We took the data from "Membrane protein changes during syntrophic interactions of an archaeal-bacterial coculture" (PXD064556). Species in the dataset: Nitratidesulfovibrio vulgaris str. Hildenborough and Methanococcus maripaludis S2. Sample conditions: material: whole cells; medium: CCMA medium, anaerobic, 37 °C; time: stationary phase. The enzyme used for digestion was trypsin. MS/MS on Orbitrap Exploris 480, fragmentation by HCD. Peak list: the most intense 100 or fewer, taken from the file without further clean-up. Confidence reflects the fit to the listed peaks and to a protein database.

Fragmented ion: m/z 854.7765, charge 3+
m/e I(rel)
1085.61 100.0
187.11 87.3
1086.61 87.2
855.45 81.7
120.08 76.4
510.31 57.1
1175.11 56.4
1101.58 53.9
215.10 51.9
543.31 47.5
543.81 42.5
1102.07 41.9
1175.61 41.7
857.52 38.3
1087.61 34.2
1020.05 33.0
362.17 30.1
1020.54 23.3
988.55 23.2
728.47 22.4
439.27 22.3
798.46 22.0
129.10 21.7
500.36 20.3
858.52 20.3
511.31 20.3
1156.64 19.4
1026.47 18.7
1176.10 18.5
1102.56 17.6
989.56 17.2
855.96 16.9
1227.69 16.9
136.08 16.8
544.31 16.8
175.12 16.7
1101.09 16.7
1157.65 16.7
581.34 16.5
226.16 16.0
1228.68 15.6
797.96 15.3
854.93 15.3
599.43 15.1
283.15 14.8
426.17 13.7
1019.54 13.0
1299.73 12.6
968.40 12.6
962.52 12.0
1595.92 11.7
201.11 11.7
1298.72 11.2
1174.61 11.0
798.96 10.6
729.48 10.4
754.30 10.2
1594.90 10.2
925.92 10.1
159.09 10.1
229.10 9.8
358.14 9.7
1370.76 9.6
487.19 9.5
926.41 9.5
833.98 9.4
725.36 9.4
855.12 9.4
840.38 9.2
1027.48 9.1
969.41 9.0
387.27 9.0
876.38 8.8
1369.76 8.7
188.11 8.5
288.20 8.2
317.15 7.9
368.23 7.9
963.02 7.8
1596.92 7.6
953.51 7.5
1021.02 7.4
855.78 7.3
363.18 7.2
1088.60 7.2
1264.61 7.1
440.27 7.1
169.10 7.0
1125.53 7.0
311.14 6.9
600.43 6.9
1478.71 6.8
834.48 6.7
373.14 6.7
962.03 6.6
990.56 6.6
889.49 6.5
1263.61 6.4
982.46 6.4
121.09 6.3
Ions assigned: 120.08 = imm(F), 121.09 = imm(F) M+1, 136.08 = imm(Y), 169.10 = internal AP, 175.12 = y1+, 187.11 = a2+, 188.11 = a2+ M+1, 201.11 = internal PM-CO, 215.10 = b2+, 226.16 = internal PK, 229.10 = internal PM, 288.20 = y2+, 358.14 = internal PME, 362.17 = b3+, 363.18 = b3+ M+1, 368.23 = internal APKA, 373.14 = internal DEQ, 387.27 = y3+, 426.17 = internal FYD, 439.27 = internal PKAAA, 440.27 = internal PKAAA M+1, 487.19 = internal PMEE, 500.36 = y4+, 510.31 = internal PKAAAA, 511.31 = internal PKAAAA M+1, 543.31 = y9++, 543.81 = y9++ M+1, 544.31 = y9++ M+2, 599.43 = y5+, 600.43 = y5+ M+1, 728.47 = y6+, 729.48 = y6+ M+1, 797.96 = y15++, 798.46 = y15++ M+1, 798.96 = y15++ M+2, 857.52 = y7+, 858.52 = y7+ M+1, 953.51 = y18-NH3++, 962.03 = y18++, 962.52 = y18++ M+1, 963.02 = y18++ M+2, 968.40 = b8+, 969.41 = b8+ M+1, 982.46 = b18++, 988.55 = y8+, 989.56 = y8+ M+1, 990.56 = y8+ M+2, 1019.54 = y19++, 1085.61 = y9+, 1086.61 = y9+ M+1, 1087.61 = y9+ M+2, 1156.64 = y10+, 1157.65 = y10+ M+1, 1174.61 = y21++, 1227.69 = y11+, 1228.68 = y11+ M+1, 1264.61 = b11+, 1298.72 = y12+, 1299.73 = y12+ M+1, 1369.76 = y13+, 1370.76 = y13+ M+1, 1594.90 = y15+, 1595.92 = y15+ M+1, 1596.92 = y15+ M+2
Rank 1: DVFYDEQAPKAAAAPMEEVIVLR, high
PTMs: none; Bond coverage: 18 of 22; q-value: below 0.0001; Protein's organism: Nitratidesulfovibrio vulgaris; Stretches of unproven order: D1-V2, E6-A8, P9-K10